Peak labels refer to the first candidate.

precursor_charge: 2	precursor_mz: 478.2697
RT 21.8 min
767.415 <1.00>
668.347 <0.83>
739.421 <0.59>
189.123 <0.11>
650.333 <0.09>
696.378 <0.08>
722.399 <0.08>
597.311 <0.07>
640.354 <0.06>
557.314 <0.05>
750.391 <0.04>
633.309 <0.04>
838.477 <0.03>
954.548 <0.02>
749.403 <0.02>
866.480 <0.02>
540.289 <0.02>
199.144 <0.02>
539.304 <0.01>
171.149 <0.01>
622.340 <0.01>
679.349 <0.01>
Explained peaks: [(189.123, "y2+"), (540.289, "b6+"), (668.347, "b7+"), (767.415, "b8+"), (866.480, "b9+"), (650.333, "b7-H2O+"), (749.403, "b8-H2O+"), (750.391, "b8-NH3+"), (640.354, "a7+"), (739.421, "a8+"), (171.149, "VV-CO internal"), (199.144, "VV internal"), (597.311, "PRAGSQ internal")]
Sequences that fit:
1. APRAGSQVVA [80%]
2. ARPTGGVGAVA [10%]
Another sequence also explains some of the peaks.

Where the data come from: The sample was taken from Homo sapiens. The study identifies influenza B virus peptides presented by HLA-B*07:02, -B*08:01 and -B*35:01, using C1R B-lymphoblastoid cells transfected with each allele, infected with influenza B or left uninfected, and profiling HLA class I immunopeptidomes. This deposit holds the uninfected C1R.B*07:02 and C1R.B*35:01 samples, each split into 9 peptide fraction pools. The sample: strain: C1R.B*07:02; material: B-lymphoblastoid cells; genotype: transfected with HLA-B*07:02; treatment: uninfected; extract: HLA class I peptides immunopurified with W6/32 antibody; fraction: pool 5. Keep in mind that nobody digested this sample with a protease before measuring it. Measured on Q Exactive.